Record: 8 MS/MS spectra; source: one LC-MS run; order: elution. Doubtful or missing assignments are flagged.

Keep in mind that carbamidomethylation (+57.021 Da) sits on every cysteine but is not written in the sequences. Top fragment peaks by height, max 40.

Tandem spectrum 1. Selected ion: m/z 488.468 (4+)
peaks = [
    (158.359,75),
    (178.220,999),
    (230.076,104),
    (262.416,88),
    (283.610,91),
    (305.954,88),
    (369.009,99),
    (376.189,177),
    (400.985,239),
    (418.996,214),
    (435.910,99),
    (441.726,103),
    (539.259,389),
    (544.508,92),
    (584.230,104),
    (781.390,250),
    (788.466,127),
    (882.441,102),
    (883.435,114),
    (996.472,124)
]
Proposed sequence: QHGCTANDANTK(+114.04)YNSR
Est. probability: 90%
Explained peaks:
b5-H2O^2: 283.610
y3: 376.189
y6^2: 441.726
y4: 539.259
b5: 584.230
y5: 781.390
y6: 882.441
y7: 996.472

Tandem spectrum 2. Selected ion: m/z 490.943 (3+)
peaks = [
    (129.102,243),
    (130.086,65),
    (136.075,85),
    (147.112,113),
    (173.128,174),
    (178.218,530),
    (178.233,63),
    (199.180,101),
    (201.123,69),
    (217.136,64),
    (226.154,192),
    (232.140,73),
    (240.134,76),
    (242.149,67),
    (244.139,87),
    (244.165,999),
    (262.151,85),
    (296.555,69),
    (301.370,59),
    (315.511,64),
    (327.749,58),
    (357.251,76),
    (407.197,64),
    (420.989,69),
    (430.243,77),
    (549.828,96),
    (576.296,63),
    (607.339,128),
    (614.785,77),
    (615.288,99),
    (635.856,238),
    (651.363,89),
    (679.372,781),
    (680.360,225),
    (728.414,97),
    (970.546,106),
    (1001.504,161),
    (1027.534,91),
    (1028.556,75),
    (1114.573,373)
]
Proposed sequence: ISGDKK(+114.04)LEEIPK
Est. probability: 65%
Alternative assignments: ISGDK(+114.04)KLEEIPK (35%)
The doubt is over which residue is modified.
Explained peaks (top candidate):
y1-H2O: 129.102
y1-NH3: 130.086
y1: 147.112
a2: 173.128
b2: 201.123
y2-H2O: 226.154
b3-H2O: 240.134
y2: 244.165
y3: 357.251
y8^2: 549.828
y9^2: 607.339
y10^2: 635.856
y11^2: 679.372
y6: 728.414
y7: 970.546
b9: 1114.573

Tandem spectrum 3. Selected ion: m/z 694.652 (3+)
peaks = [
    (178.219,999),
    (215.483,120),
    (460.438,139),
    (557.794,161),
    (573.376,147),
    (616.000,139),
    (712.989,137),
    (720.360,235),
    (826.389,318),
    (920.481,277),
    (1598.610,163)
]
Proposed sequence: QSSQPAETDSMSLSEK(+114.04)SR
Est. probability: 60%
Alternative assignments: something else (40%)
Explained peaks:
y5: 720.360
y14^2: 826.389
y7: 920.481

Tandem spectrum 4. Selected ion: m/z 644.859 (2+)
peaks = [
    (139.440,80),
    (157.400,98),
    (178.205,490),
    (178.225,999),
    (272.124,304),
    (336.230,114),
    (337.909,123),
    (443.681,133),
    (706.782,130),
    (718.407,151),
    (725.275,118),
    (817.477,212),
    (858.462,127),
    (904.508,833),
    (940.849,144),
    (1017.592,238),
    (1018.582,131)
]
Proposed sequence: GDVISVEK(+114.04)TVK
Est. probability: 60%
Alternative assignments: GDVISVEKTVK(+114.04) (25%)
The doubt is over which residue is modified.
Explained peaks (top candidate):
b3: 272.124
y5: 718.407
y6: 817.477
y7: 904.508
y8: 1017.592

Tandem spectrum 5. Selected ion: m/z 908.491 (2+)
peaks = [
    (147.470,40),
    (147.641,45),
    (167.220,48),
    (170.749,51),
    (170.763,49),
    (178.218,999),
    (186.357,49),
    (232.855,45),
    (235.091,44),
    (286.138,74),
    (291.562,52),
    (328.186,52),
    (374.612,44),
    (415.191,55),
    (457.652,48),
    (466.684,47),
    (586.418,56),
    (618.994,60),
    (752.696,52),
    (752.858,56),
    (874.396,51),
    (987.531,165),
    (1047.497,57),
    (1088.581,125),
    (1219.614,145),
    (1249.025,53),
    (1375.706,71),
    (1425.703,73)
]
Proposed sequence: VIDLGVMTPCDK(+114.04)ILK
Est. probability: 75%
Alternative assignments: VIDLGVMTPCDKILK(+114.04) (15%)
The doubt is over which residue is modified.
Explained peaks (top candidate):
internal-DLG: 286.138
b3: 328.186
y7: 987.531
y8: 1088.581
y9: 1219.614
y11: 1375.706
b12-H2O: 1425.703

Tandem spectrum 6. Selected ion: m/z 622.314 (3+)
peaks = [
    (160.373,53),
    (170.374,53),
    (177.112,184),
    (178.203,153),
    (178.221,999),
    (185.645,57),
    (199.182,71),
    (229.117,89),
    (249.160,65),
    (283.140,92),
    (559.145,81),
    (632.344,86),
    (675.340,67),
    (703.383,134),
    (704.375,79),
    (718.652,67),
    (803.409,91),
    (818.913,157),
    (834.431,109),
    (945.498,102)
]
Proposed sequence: LDPK(+114.04)TSFQMAGEWLK
Est. probability: 90%
Explained peaks:
b2: 229.117
y5: 632.344
y6: 703.383
internal-PK(+114.04)TSFQ: 803.409
y13^2: 818.913
y7: 834.431

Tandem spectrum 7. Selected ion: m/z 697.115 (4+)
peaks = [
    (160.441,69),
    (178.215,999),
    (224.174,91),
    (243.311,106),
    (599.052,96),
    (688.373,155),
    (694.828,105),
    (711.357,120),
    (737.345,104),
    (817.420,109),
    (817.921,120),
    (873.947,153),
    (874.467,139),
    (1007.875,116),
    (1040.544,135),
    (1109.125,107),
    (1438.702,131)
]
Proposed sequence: FRPFYLSQLEESVEEDVKSLK(+114.04)K
Est. probability: 30%
Alternative assignments: FRPFYLSQLEESVEEDVK(+114.04)SLKK (20%); FRPFYLSQLEESVEEDVKSLKK(+114.04) (5%); something else (45%)
The doubt is over which residue is modified.
Explained peaks (top candidate):
y11^2: 688.373
b5: 711.357
y13^2: 817.420
y13^2 M+1: 817.921
y14^2: 873.947

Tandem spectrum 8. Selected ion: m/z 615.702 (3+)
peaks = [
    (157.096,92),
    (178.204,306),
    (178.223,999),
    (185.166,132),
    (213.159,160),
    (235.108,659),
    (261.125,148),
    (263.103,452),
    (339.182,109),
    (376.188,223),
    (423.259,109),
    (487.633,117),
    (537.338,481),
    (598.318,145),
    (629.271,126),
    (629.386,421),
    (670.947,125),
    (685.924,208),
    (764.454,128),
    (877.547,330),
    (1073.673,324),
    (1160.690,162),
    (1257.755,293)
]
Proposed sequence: DFLVIPSPVLVK(+114.04)LYK
Est. probability: 98%
Explained peaks:
internal-LV-CO: 185.166
internal-LV: 213.159
a2: 235.108
b2: 263.103
b3: 376.188
y3: 423.259
y8^2: 537.338
y10^2: 629.386
y11^2: 685.924
y5: 764.454
y6: 877.547
y8: 1073.673
y9: 1160.690
y10: 1257.755

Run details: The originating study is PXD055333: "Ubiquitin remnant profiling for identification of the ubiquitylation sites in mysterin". Organism(s): Homo sapiens. Sample details: strain: HEK293T; material: cells; genotype: mysterin RING finger mutant (H4014N) overexpression; extract: K-ε-GG ubiquitin remnant peptide enrichment. Digest: trypsin. Acquisition details: instrument Orbitrap Fusion Lumos, fragmentation HCD.